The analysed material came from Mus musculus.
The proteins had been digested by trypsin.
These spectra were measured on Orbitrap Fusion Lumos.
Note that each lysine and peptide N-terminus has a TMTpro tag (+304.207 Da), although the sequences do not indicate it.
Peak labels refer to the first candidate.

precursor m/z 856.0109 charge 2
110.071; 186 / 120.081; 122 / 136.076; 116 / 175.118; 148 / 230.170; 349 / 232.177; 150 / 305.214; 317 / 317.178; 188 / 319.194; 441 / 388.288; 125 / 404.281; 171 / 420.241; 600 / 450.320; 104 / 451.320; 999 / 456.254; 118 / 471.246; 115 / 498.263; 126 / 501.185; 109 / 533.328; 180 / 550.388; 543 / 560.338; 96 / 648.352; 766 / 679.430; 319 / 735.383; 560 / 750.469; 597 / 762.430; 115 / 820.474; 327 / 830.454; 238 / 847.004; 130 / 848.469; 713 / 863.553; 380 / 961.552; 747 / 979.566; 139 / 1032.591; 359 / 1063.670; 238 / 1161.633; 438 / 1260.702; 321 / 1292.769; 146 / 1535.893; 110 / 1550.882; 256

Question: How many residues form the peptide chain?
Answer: Peptide length = 10 residues.

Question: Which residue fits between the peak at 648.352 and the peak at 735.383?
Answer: The gap is 87.031, which matches serine (S), residue mass 87.032.

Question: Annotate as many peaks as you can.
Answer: {"tag ion": 305.214, "b1": 420.241, "y1": 451.320, "b2": 533.328, "y2": 550.388, "b3": 648.352, "y3": 679.430, "b4": 735.383, "y4": 750.469, "a5": 820.474, "b5-H2O": 830.454, "prec-H2O^2+": 847.004, "b5": 848.469, "y5": 863.553, "b6": 961.552, "b7": 1032.591, "y7": 1063.670, "b8": 1161.633, "b9": 1260.702}

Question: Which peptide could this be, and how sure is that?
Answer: DLDSIIAEVK [very strong]

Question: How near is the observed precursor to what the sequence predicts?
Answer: Calculated m/z 856.0103 implies an error of +0.7 ppm.

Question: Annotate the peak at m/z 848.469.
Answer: m/z 848.469 is identified as b5, representing the first 5 residues (DLDSI), charge 1+.

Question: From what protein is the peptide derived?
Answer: Keratin, type II cytoskeletal 75 (Krt75, Q8BGZ7), residues 316 to 325 (other genes whose proteins hold it: 11).